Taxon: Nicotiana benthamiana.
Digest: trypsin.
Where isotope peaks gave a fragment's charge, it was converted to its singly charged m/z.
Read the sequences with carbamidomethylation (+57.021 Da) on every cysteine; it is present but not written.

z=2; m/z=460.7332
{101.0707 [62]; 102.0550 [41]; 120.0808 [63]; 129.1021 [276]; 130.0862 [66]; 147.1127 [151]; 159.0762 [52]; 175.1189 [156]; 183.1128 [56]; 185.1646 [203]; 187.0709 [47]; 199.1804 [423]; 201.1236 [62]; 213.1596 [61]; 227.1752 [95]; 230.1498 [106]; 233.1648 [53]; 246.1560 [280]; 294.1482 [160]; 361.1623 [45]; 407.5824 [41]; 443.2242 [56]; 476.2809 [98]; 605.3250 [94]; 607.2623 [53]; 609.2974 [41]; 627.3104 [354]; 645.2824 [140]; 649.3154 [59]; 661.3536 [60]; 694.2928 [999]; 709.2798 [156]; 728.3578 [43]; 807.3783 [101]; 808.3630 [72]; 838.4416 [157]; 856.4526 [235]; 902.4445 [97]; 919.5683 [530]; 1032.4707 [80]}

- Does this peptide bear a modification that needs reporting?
  No, none.

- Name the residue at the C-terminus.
  Arginine, written R.

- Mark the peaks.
  - 175.1189: y1
- 607.2623: y5
- 694.2928: y6
- 807.3783: y7
- 227.1752: b2
- 199.1804: a2

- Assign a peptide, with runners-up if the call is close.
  {"IISNCTGR": 0.98}